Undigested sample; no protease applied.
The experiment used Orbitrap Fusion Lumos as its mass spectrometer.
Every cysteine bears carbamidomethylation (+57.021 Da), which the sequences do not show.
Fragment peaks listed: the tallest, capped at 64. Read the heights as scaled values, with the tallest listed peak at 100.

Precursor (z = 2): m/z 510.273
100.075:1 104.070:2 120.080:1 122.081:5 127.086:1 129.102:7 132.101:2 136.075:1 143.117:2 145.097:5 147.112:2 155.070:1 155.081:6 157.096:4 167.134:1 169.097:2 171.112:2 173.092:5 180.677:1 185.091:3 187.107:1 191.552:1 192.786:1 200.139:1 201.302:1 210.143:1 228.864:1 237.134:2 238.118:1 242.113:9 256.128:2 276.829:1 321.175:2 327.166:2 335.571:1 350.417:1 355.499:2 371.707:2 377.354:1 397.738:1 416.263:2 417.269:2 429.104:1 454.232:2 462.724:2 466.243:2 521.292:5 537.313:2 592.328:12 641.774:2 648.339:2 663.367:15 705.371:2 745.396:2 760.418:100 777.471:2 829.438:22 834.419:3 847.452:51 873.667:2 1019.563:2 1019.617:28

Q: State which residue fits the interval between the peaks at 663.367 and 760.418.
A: Between the peaks lies a gap of 97.051, matching proline (P), for which the residue mass is 97.053.

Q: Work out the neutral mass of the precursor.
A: That works out to 1018.531 Da: (m/z − 1.00728) × 2.

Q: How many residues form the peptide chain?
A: Number of residues: 11.

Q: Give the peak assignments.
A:
ion	m/z
y1-H2O	129.10
a2	145.10
y1	147.11
b2-H2O	155.08
internal SP-CO	157.10
internal PA	169.10
b2	173.09
internal SP	185.09
internal SPA-H2O	238.12
b3-H2O	242.11
internal SPA	256.13
y3	321.18
internal SPAA	327.17
y8-H2O²⁺	371.71
y10-NH3²⁺	466.24
y5	521.29
y6	592.33
y7	663.37
y8	760.42
y9-H2O	829.44
y9	847.45

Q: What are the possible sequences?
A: ATSPAASLSSK - 0.99

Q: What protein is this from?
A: Homeobox protein SIX6 (SIX6, O95475), residues 219 to 229.